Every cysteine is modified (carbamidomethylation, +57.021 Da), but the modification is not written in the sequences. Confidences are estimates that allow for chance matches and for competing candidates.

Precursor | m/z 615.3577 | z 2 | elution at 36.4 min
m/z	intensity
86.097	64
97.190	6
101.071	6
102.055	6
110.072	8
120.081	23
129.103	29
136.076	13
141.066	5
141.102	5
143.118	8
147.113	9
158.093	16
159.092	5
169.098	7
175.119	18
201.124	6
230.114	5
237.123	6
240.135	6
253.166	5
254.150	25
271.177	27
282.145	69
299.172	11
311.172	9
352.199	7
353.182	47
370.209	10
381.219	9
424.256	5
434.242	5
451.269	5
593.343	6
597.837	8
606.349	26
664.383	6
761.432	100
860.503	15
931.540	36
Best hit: none found

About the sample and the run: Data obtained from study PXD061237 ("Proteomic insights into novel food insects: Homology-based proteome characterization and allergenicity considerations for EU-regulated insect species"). The sample: material: dried whole insect powder. Digested with trypsin. The peptides were measured on Q Exactive HF.